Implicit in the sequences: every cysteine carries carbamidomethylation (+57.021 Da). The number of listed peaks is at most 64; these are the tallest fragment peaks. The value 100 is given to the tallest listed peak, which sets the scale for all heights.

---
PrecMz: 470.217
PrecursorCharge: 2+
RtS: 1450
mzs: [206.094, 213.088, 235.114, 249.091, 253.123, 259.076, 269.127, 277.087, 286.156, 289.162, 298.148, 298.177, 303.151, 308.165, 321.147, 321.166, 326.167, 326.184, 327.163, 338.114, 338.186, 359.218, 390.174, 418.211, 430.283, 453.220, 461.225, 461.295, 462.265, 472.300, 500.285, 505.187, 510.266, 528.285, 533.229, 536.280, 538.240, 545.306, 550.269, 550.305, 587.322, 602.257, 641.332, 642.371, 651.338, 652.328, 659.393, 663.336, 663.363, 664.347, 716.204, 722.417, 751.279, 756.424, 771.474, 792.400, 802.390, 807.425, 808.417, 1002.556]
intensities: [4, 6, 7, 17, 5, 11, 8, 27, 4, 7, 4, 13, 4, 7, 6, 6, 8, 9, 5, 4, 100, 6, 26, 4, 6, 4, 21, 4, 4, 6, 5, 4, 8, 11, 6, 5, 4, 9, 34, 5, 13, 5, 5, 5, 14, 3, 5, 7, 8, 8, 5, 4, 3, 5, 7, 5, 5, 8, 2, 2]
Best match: M[+15.9949]ELPDYR
Confidence: almost certain, 99%
Modifications: oxidation on M1; Monoisotopic mass: 938.4168 Da; Share of listed intensity explained: 43%; Backbone bonds with an ion: 5 of 6; From protein: NADH dehydrogenase [ubiquinone] 1 beta subcomplex subunit 3 (Ndufb3, Q9CQZ6); Protein positions: 20-26; Taxon: Mus musculus; Measured neutral mass: 938.419 Da
Fragment assignments:
338.186: y2
550.269: y4
277.087: b2
390.174: b3
249.091: a2
259.076: b2-H2O
213.088: b2-CH4SO
602.257: b5
792.400: y6
453.220: y3

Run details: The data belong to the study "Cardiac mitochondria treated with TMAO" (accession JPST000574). The sample analysed here came from Mus musculus. Proteins were cut into peptides with trypsin. MS instrument: TripleTOF 5600.